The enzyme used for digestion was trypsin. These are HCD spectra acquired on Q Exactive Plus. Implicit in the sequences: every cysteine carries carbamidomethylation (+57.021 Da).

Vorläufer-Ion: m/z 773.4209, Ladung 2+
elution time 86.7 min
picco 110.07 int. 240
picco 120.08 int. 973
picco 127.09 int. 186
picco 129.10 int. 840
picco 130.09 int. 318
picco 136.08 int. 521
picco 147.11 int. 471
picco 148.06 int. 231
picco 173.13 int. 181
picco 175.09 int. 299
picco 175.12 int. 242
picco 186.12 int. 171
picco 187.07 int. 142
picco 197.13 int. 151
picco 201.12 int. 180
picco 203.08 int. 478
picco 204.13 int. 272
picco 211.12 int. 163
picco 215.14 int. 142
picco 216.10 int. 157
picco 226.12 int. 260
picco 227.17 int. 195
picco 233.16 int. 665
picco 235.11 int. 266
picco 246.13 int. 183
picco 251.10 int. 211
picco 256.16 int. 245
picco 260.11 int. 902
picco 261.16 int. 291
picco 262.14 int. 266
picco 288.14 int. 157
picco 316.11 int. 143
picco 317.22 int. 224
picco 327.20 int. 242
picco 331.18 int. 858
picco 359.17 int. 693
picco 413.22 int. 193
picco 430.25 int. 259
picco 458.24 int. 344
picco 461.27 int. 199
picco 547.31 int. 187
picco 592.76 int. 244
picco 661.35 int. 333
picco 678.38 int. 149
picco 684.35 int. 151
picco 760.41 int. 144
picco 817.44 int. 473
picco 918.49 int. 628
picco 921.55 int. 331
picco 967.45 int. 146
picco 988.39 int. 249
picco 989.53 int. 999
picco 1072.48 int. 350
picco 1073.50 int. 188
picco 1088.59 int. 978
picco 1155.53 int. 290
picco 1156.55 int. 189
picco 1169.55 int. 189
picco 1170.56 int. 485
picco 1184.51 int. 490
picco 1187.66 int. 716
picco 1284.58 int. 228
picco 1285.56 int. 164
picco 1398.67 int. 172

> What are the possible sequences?
AMGVVVATGVNTEIGK 99%

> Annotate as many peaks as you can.
y1-H2O (129.10) | y1-NH3 (130.09) | y1 (147.11) | a2 (175.09) | y2-H2O (186.12) | b2 (203.08) | y2 (204.13) | internal-GVV (256.16) | b3 (260.11) | internal-MGV (288.14) | y3 (317.22) | a4 (331.18) | b4 (359.17) | b5 (458.24) | y5 (547.31) | y6 (661.35) | y7 (760.41) | y8 (817.44) | y9 (918.49) | y10 (989.53) | y11 (1088.59) | y12 (1187.66)

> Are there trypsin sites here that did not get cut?
No site was missed.

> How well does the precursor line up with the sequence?
The m/z should be 773.4189 in theory, so the error is +2.6 ppm.

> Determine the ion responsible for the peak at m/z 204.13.
m/z 204.13 is due to y2, that is, the last 2 residues (GK), charge 1+.

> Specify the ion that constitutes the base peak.
The ion observed at m/z 989.53 is y10. It represents the last 10 residues (ATGVNTEIGK), charge 1+.